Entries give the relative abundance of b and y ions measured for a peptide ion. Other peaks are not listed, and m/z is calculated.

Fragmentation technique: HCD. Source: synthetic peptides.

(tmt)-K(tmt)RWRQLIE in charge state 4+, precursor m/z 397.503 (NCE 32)
148.06 88 = y1
248.51 12 = b2(3+)
261.14 12 = y2
294.22 10 = b1(2+)
362.57 41 = b4(3+)
372.27 2 = b2(2+)
405.26 76 = b5(3+)
442.96 100 = b6(3+)
465.31 10 = b3(2+)
480.65 24 = b7(3+)
543.36 2 = b4(2+)
607.39 5 = b5(2+)
663.93 5 = b6(2+)
844.47 5 = y6

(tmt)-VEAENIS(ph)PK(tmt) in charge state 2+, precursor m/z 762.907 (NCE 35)
329.24 24 = b1
376.28 14 = y1
458.28 30 = b2
473.33 100 = y2
529.32 12 = b3
640.33 1 = y3
658.36 20 = b4
772.40 27 = b5
885.49 9 = b6

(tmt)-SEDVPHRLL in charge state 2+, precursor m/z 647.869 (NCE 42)
245.19 2 = y2
317.20 8 = b1
401.29 8 = y3
446.24 10 = b2
447.73 4 = b6(2+)
525.78 7 = b7(2+)
538.35 4 = y4
561.27 100 = b3
582.32 1 = b8(2+)
635.40 19 = y5
660.34 48 = b4
734.47 42 = y6
757.39 4 = b5
849.49 4 = y7
894.45 4 = b6
978.54 2 = y8

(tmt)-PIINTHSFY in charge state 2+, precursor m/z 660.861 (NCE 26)
182.08 2 = y1
329.15 3 = y2
416.18 3 = y3
440.31 3 = b2
453.27 39 = b6(2+)
496.79 100 = b7(2+)
553.24 6 = y4
553.39 5 = b3
570.32 33 = b8(2+)
654.29 3 = y5
667.43 12 = b4
768.33 2 = y6
768.48 35 = b5
881.42 1 = y7
905.54 14 = b6
992.57 4 = b7

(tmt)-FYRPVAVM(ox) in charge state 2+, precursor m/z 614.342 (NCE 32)
166.05 43 = y1
265.12 14 = y2
482.28 29 = b6(2+)
531.82 100 = b7(2+)

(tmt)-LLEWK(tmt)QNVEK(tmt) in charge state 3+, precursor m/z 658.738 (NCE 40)
343.25 100 = b1
376.28 70 = y1
456.34 52 = b2
505.32 58 = y2
564.86 26 = b5(2+)
585.38 90 = b3
602.38 19 = y6(2+)
604.39 31 = y3
628.89 20 = b6(2+)
685.91 41 = b7(2+)
695.42 34 = y7(2+)
718.43 44 = y4
735.45 12 = b8(2+)
759.94 22 = y8(2+)
771.46 23 = b4
799.97 16 = b9(2+)
816.48 34 = y9(2+)
846.49 42 = y5
1128.72 4 = b5
1203.75 6 = y6
1370.82 5 = b7
1389.83 3 = y7
1469.89 1 = b8
1518.87 2 = y8
1598.93 1 = b9
1631.95 1 = y9

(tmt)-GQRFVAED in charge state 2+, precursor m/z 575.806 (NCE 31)
134.04 2 = y1
263.09 4 = y2
287.19 3 = b1
334.12 4 = y3
359.71 8 = b4(2+)
409.25 11 = b5(2+)
415.25 2 = b2
444.77 12 = b6(2+)
509.29 100 = b7(2+)
817.49 2 = b5
888.53 2 = b6

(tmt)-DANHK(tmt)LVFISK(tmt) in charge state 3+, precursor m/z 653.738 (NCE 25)
345.20 10 = b1
376.28 11 = y1
463.31 24 = y2
512.80 31 = b5(2+)
569.34 44 = b6(2+)
576.39 20 = y3
618.88 100 = b7(2+)
646.94 10 = y7(2+)
667.34 4 = b4
692.41 36 = b8(2+)
715.47 6 = y8(2+)
723.46 54 = y4
748.95 30 = b9(2+)
772.49 3 = y9(2+)
792.47 8 = b10(2+)
808.01 15 = y10(2+)
822.53 25 = y5
935.61 14 = y6

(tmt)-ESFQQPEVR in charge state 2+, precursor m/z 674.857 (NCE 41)
175.12 100 = y1
274.19 61 = y2
359.21 44 = b1
403.23 3 = y3
446.24 47 = b2
500.28 40 = y4
593.31 70 = b3
628.34 8 = y5
721.37 76 = b4
756.40 8 = y6
849.43 52 = b5
903.47 10 = y7
946.48 3 = b6
990.50 36 = y8
1075.53 12 = b7

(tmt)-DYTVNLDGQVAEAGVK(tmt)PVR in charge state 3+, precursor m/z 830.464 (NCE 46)
175.12 38 = y1
274.19 2 = y2
345.20 72 = b1
364.75 1 = y4(2+)
371.24 29 = y3
442.80 2 = y6(2+)
478.32 7 = y7(2+)
508.26 49 = b2
542.84 2 = y8(2+)
578.36 3 = y9(2+)
609.31 100 = b3
627.89 2 = y10(2+)
708.38 48 = b4
728.50 5 = y4
822.42 57 = b5
827.57 2 = y5
884.59 12 = y6
935.50 6 = b6
955.62 13 = y7
1050.53 9 = b7
1084.67 7 = y8
1107.55 5 = b8
1155.70 15 = y9
1235.61 4 = b9
1254.77 5 = y10
1439.85 4 = y12

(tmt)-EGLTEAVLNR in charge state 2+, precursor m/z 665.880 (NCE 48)
175.12 87 = y1
289.16 13 = y2
359.21 34 = b1
402.25 11 = y3
416.23 36 = b2
501.31 34 = y4
529.32 42 = b3
572.35 33 = y5
630.37 36 = b4
701.39 6 = y6
759.41 100 = b5
802.44 23 = y7
830.45 66 = b6
915.53 2 = y8
929.51 11 = b7
972.55 15 = y9

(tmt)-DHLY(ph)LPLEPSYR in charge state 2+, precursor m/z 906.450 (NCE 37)
175.12 35 = y1
338.18 5 = y2
345.20 81 = b1
482.26 46 = b2
522.27 100 = y4
595.34 28 = b3
651.31 14 = y5
838.37 23 = b4
861.45 23 = y7
951.45 15 = b5
974.53 7 = y8
1161.59 5 = b7

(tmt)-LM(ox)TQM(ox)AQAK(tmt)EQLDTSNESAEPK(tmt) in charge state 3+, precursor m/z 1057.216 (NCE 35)
343.25 16 = b1
376.28 9 = y1
473.33 100 = y2
490.29 4 = b2
591.34 2 = b3
602.37 9 = y3
673.41 7 = y4
719.40 3 = b4
760.44 13 = y5
875.97 1 = b11(2+)
889.48 4 = y6
990.02 2 = b13(2+)
1003.53 5 = y7
1017.54 3 = y14(2+)
1053.06 3 = y15(2+)
1090.56 7 = y8
1117.09 2 = y16(2+)
1152.61 4 = y17(2+)
1191.61 15 = y9
1306.63 7 = y10
1419.72 3 = y11
1547.78 3 = y12
1676.82 3 = y13

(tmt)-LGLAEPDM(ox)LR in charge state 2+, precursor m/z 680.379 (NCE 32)
175.12 30 = y1
288.20 8 = y2
343.25 37 = b1
400.28 17 = b2
435.24 32 = y3
513.36 24 = b3
584.40 24 = b4
647.32 24 = y5
713.44 100 = b5
776.36 3 = y6
810.49 1 = b6
847.40 10 = y7
925.52 79 = b7
960.48 3 = y8
1017.50 20 = y9
1072.55 9 = b8
1185.64 4 = b9